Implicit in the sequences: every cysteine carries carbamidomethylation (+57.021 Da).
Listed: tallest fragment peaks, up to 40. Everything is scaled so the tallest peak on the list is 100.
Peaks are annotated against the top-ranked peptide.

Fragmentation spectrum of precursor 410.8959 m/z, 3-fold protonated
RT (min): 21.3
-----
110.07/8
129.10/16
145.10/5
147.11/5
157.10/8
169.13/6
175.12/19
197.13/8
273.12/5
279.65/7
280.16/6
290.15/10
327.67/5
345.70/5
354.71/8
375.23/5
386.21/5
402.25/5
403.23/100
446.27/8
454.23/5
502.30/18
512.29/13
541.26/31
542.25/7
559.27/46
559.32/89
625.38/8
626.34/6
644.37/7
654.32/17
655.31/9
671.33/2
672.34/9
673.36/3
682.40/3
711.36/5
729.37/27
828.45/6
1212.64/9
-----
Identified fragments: {"175.12": "y1", "290.15": "y2", "403.23": "y3", "502.30": "y4", "559.32": "y5", "280.16": "y5²⁺", "559.27": "b5", "672.34": "b6", "729.37": "b7", "828.45": "b8", "273.12": "y2-NH3", "386.21": "y3-NH3", "454.23": "b4-H2O", "541.26": "b5-H2O", "542.25": "b5-NH3", "327.67": "b6-H2O²⁺", "711.36": "b7-H2O", "129.10": "internal GV-CO", "157.10": "internal GV"}
Proposed sequence: KVDESIGVIDR
Match confidence: very high
Modifications: none | Molecular formula: C52H91N15O19 | Theoretical neutral mass: 1229.6616 Da | Precursor error: +3.5 ppm | Intensity explained: 74% | Backbone bonds with an ion: 6 of 10 | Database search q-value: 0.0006 | Protein: Protein SLOW GREEN 1, chloroplastic-like (LOC101501574, A0A1S2XSL4) | Species: Cicer arietinum | Precursor neutral mass: 1229.666 Da

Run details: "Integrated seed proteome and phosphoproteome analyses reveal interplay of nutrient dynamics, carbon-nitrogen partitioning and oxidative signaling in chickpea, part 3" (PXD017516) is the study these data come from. Material from Cicer arietinum was analysed. Proteins were cut into peptides with trypsin. Which instrument? TripleTOF 6600.